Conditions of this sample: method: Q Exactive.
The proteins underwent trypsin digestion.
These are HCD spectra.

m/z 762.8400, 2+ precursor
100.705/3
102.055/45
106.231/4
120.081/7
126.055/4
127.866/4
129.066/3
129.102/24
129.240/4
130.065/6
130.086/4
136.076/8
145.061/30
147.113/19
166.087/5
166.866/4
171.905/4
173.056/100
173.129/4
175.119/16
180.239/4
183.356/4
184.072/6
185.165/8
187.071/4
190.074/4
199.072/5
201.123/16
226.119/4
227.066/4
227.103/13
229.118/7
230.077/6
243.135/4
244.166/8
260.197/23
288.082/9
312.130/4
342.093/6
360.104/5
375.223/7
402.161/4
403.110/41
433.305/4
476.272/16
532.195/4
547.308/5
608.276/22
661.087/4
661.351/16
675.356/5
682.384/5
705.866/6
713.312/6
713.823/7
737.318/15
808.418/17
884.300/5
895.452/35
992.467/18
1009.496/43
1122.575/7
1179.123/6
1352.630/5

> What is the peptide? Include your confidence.
(carb)-EDDLNSFNATDLK
Probability correct: 99%

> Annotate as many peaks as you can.
ion	m/z
y1 +K	147.113
y2 +L	260.197
y3 +D	375.223
y4 +T	476.272
y5 +A	547.308
y6 +N	661.351
y7 +F	808.418
y8 +S	895.452
y9 +N	1009.496
y10 +L	1122.575
y12 +DD	1352.630
b1 +(carb)-E	173.056
b2 +D	288.082
b3 +D	403.110
y1-H2O	129.102
y1-NH3	130.086
y9-NH3	992.467
a1	145.061
int DL-CO	201.123
int DL	229.118
int NATD	402.161
immonium E	102.055
immonium F	120.081